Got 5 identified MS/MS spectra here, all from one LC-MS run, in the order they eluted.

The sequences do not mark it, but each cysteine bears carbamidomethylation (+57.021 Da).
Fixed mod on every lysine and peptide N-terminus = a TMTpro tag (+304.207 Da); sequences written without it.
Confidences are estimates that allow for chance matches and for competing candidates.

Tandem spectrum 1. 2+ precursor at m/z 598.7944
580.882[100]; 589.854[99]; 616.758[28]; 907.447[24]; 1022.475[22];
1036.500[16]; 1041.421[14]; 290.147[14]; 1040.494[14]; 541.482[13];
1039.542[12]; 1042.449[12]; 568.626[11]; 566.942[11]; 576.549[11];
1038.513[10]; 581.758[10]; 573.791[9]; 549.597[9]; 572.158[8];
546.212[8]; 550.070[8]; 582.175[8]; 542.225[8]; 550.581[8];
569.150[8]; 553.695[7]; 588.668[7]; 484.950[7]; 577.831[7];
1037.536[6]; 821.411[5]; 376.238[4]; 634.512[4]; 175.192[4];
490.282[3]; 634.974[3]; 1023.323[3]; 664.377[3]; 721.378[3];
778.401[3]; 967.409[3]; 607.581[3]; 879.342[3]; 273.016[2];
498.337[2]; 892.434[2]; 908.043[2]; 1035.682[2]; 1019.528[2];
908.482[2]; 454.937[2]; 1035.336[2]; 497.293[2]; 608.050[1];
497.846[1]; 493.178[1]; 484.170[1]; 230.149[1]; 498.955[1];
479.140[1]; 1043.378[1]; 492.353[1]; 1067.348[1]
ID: ANSSGGEDR (very likely, 90%)
PTMs: only the fixed ones
Intensity explained: 11%
Bonds covered: 4 of 8
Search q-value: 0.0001
Peak identities:
580.882[100] [unassigned]; 589.854[99] [unassigned]; 616.758[28] [unassigned]; 907.447[24] [b7]; 1022.475[22] [b8];
1036.500[16] [unassigned]; 1041.421[14] [unassigned]; 290.147[14] [y2]; 1040.494[14] [unassigned]; 541.482[13] [unassigned];
1039.542[12] [unassigned]; 1042.449[12] [unassigned]; 568.626[11] [unassigned]; 566.942[11] [unassigned]; 576.549[11] [unassigned];
1038.513[10] [unassigned]; 581.758[10] [unassigned]; 573.791[9] [unassigned]; 549.597[9] [unassigned]; 572.158[8] [unassigned];
546.212[8] [unassigned]; 550.070[8] [unassigned]; 582.175[8] [unassigned]; 542.225[8] [unassigned]; 550.581[8] [unassigned];
569.150[8] [unassigned]; 553.695[7] [unassigned]; 588.668[7] [unassigned]; 484.950[7] [unassigned]; 577.831[7] [unassigned];
1037.536[6] [unassigned]; 821.411[5] [unassigned]; 376.238[4] [unassigned]; 634.512[4] [unassigned]; 175.192[4] [unassigned];
490.282[3] [unassigned]; 634.974[3] [unassigned]; 1023.323[3] [unassigned]; 664.377[3] [unassigned]; 721.378[3] [b5];
778.401[3] [b6]; 967.409[3] [unassigned]; 607.581[3] [unassigned]; 879.342[3] [unassigned]; 273.016[2] [unassigned];
498.337[2] [unassigned]; 892.434[2] [unassigned]; 908.043[2] [unassigned]; 1035.682[2] [unassigned]; 1019.528[2] [unassigned];
908.482[2] [unassigned]; 454.937[2] [unassigned]; 1035.336[2] [unassigned]; 497.293[2] [unassigned]; 608.050[1] [unassigned];
497.846[1] [unassigned]; 493.178[1] [unassigned]; 484.170[1] [unassigned]; 230.149[1] [unassigned]; 498.955[1] [unassigned];
479.140[1] [unassigned]; 1043.378[1] [unassigned]; 492.353[1] [unassigned]; 1067.348[1] [unassigned]

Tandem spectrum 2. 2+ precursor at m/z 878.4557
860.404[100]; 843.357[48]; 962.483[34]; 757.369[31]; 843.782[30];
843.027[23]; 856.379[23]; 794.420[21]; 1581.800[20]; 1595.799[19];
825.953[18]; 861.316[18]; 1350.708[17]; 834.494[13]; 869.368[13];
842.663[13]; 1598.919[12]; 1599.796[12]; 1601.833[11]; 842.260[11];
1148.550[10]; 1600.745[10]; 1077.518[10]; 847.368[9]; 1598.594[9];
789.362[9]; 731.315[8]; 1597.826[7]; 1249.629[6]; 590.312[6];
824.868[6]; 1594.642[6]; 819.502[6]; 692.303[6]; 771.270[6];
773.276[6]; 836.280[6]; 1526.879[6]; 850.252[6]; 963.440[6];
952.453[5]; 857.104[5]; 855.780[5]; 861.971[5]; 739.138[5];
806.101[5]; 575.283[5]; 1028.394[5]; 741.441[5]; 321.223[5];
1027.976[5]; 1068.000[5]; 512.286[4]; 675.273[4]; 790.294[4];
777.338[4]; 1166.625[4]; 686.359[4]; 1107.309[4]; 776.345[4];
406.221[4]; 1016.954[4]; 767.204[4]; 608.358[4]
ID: TTTADSATITAQDR (near certain, 99%)
PTMs: only the fixed ones
Intensity explained: 15%
Bonds covered: 6 of 13
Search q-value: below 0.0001
Peak identities:
860.404[100] [unassigned]; 843.357[48] [unassigned]; 962.483[34] [y9]; 757.369[31] [unassigned]; 843.782[30] [unassigned];
843.027[23] [unassigned]; 856.379[23] [unassigned]; 794.420[21] [b5]; 1581.800[20] [b13]; 1595.799[19] [unassigned];
825.953[18] [unassigned]; 861.316[18] [unassigned]; 1350.708[17] [unassigned]; 834.494[13] [unassigned]; 869.368[13] [unassigned];
842.663[13] [unassigned]; 1598.919[12] [unassigned]; 1599.796[12] [unassigned]; 1601.833[11] [unassigned]; 842.260[11] [unassigned];
1148.550[10] [y11]; 1600.745[10] [unassigned]; 1077.518[10] [y10]; 847.368[9] [unassigned]; 1598.594[9] [unassigned];
789.362[9] [unassigned]; 731.315[8] [unassigned]; 1597.826[7] [unassigned]; 1249.629[6] [y12]; 590.312[6] [unassigned];
824.868[6] [unassigned]; 1594.642[6] [unassigned]; 819.502[6] [unassigned]; 692.303[6] [unassigned]; 771.270[6] [unassigned];
773.276[6] [unassigned]; 836.280[6] [unassigned]; 1526.879[6] [unassigned]; 850.252[6] [unassigned]; 963.440[6] [unassigned];
952.453[5] [unassigned]; 857.104[5] [unassigned]; 855.780[5] [unassigned]; 861.971[5] [unassigned]; 739.138[5] [unassigned];
806.101[5] [unassigned]; 575.283[5] [unassigned]; 1028.394[5] [unassigned]; 741.441[5] [unassigned]; 321.223[5] [unassigned];
1027.976[5] [unassigned]; 1068.000[5] [unassigned]; 512.286[4] [unassigned]; 675.273[4] [unassigned]; 790.294[4] [unassigned];
777.338[4] [unassigned]; 1166.625[4] [b9]; 686.359[4] [y6-NH3]; 1107.309[4] [unassigned]; 776.345[4] [unassigned];
406.221[4] [unassigned]; 1016.954[4] [unassigned]; 767.204[4] [unassigned]; 608.358[4] [b3]

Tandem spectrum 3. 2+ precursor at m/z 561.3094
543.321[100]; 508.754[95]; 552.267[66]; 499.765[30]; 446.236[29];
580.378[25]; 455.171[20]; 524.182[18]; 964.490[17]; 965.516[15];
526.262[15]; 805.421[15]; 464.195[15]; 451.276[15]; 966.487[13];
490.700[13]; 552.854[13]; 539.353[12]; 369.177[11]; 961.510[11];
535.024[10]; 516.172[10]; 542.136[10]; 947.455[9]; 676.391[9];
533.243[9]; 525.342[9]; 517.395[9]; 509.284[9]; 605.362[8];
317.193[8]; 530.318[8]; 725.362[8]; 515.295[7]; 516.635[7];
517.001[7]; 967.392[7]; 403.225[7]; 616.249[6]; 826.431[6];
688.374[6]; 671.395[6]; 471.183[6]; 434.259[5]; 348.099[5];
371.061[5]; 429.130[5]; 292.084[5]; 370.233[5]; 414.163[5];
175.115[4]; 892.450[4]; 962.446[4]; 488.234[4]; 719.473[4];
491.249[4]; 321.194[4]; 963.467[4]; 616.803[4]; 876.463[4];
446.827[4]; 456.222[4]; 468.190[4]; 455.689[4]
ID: EIEEAAR (very likely, 85%); or ELEEAAR (long shot, 5%)
Leucine and isoleucine cannot be told apart here.
PTMs: only the fixed ones
Intensity explained: 10%
Bonds covered: 5 of 6
Peak identities, assuming the first:
543.321[100] [unassigned]; 508.754[95] [unassigned]; 552.267[66] [unassigned]; 499.765[30] [unassigned]; 446.236[29] [y4];
580.378[25] [unassigned]; 455.171[20] [unassigned]; 524.182[18] [unassigned]; 964.490[17] [unassigned]; 965.516[15] [unassigned];
526.262[15] [unassigned]; 805.421[15] [b4]; 464.195[15] [unassigned]; 451.276[15] [unassigned]; 966.487[13] [unassigned];
490.700[13] [unassigned]; 552.854[13] [unassigned]; 539.353[12] [unassigned]; 369.177[11] [unassigned]; 961.510[11] [unassigned];
535.024[10] [unassigned]; 516.172[10] [unassigned]; 542.136[10] [unassigned]; 947.455[9] [unassigned]; 676.391[9] [b3];
533.243[9] [unassigned]; 525.342[9] [unassigned]; 517.395[9] [unassigned]; 509.284[9] [unassigned]; 605.362[8] [unassigned];
317.193[8] [y3]; 530.318[8] [unassigned]; 725.362[8] [unassigned]; 515.295[7] [unassigned]; 516.635[7] [unassigned];
517.001[7] [unassigned]; 967.392[7] [unassigned]; 403.225[7] [unassigned]; 616.249[6] [unassigned]; 826.431[6] [unassigned];
688.374[6] [y6]; 671.395[6] [unassigned]; 471.183[6] [unassigned]; 434.259[5] [b1]; 348.099[5] [unassigned];
371.061[5] [unassigned]; 429.130[5] [unassigned]; 292.084[5] [unassigned]; 370.233[5] [unassigned]; 414.163[5] [unassigned];
175.115[4] [y1]; 892.450[4] [unassigned]; 962.446[4] [unassigned]; 488.234[4] [unassigned]; 719.473[4] [unassigned];
491.249[4] [unassigned]; 321.194[4] [unassigned]; 963.467[4] [unassigned]; 616.803[4] [unassigned]; 876.463[4] [b5];
446.827[4] [unassigned]; 456.222[4] [unassigned]; 468.190[4] [unassigned]; 455.689[4] [unassigned]

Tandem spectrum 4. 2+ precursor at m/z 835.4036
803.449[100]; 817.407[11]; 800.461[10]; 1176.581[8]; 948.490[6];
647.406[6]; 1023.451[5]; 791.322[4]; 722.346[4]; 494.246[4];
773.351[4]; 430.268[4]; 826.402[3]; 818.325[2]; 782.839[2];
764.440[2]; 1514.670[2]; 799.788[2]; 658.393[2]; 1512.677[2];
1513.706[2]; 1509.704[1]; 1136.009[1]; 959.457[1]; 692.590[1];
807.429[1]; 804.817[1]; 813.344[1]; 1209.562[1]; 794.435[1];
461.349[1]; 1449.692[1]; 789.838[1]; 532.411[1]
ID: GVADADDIDTAM(ox)R (very likely, 90%)
PTMs: oxidation on M12
Intensity explained: 16%
Bonds covered: 3 of 12
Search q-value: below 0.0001
Peak identities:
803.449[100] [unassigned]; 817.407[11] [unassigned]; 800.461[10] [unassigned]; 1176.581[8] [b9]; 948.490[6] [b7];
647.406[6] [unassigned]; 1023.451[5] [y9]; 791.322[4] [unassigned]; 722.346[4] [y6]; 494.246[4] [y4];
773.351[4] [unassigned]; 430.268[4] [unassigned]; 826.402[3] [precursor-H2O^2+]; 818.325[2] [unassigned]; 782.839[2] [unassigned];
764.440[2] [unassigned]; 1514.670[2] [unassigned]; 799.788[2] [unassigned]; 658.393[2] [unassigned]; 1512.677[2] [unassigned];
1513.706[2] [unassigned]; 1509.704[1] [unassigned]; 1136.009[1] [unassigned]; 959.457[1] [y9-CH4SO]; 692.590[1] [unassigned];
807.429[1] [unassigned]; 804.817[1] [unassigned]; 813.344[1] [unassigned]; 1209.562[1] [unassigned]; 794.435[1] [unassigned];
461.349[1] [unassigned]; 1449.692[1] [unassigned]; 789.838[1] [unassigned]; 532.411[1] [unassigned]

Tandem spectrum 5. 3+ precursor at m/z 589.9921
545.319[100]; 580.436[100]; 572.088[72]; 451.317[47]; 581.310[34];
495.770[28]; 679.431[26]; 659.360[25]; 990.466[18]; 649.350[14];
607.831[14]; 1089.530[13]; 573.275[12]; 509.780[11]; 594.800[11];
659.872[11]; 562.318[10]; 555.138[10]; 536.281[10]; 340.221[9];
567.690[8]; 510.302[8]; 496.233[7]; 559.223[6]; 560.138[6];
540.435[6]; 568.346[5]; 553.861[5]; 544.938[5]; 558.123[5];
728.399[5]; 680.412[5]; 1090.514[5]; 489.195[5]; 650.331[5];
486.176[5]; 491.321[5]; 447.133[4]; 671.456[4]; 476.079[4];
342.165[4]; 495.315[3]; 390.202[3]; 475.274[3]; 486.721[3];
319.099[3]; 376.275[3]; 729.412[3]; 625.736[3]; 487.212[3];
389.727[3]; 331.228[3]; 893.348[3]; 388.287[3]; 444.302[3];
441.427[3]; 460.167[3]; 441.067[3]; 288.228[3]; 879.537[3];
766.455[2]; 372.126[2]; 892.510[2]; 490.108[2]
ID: GEGTPDEVVEK (very likely, 90%)
PTMs: only the fixed ones
Intensity explained: 18%
Bonds covered: 4 of 10
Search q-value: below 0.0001
Peak identities:
545.319[100] [unassigned]; 580.436[100] [unassigned]; 572.088[72] [unassigned]; 451.317[47] [y1]; 581.310[34] [unassigned];
495.770[28] [unassigned]; 679.431[26] [y3]; 659.360[25] [unassigned]; 990.466[18] [b7]; 649.350[14] [b4];
607.831[14] [unassigned]; 1089.530[13] [b8]; 573.275[12] [unassigned]; 509.780[11] [unassigned]; 594.800[11] [unassigned];
659.872[11] [unassigned]; 562.318[10] [unassigned]; 555.138[10] [unassigned]; 536.281[10] [unassigned]; 340.221[9] [y3^2+];
567.690[8] [unassigned]; 510.302[8] [unassigned]; 496.233[7] [unassigned]; 559.223[6] [unassigned]; 560.138[6] [unassigned];
540.435[6] [unassigned]; 568.346[5] [unassigned]; 553.861[5] [unassigned]; 544.938[5] [unassigned]; 558.123[5] [unassigned];
728.399[5] [b5-H2O]; 680.412[5] [unassigned]; 1090.514[5] [unassigned]; 489.195[5] [unassigned]; 650.331[5] [unassigned];
486.176[5] [unassigned]; 491.321[5] [unassigned]; 447.133[4] [unassigned]; 671.456[4] [unassigned]; 476.079[4] [unassigned];
342.165[4] [unassigned]; 495.315[3] [unassigned]; 390.202[3] [unassigned]; 475.274[3] [unassigned]; 486.721[3] [unassigned];
319.099[3] [unassigned]; 376.275[3] [unassigned]; 729.412[3] [b5-H2O 13C]; 625.736[3] [unassigned]; 487.212[3] [unassigned];
389.727[3] [unassigned]; 331.228[3] [unassigned]; 893.348[3] [unassigned]; 388.287[3] [unassigned]; 444.302[3] [unassigned];
441.427[3] [unassigned]; 460.167[3] [unassigned]; 441.067[3] [unassigned]; 288.228[3] [unassigned]; 879.537[3] [unassigned];
766.455[2] [unassigned]; 372.126[2] [unassigned]; 892.510[2] [unassigned]; 490.108[2] [unassigned]

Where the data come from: Species of origin: Streptomyces formicae. Sample conditions: material: whole-cell biomass; medium: SFM agar; time: 5 days growth. The proteins were cleaved with trypsin. Mass spectrometer Orbitrap Eclipse, fragmentation CID.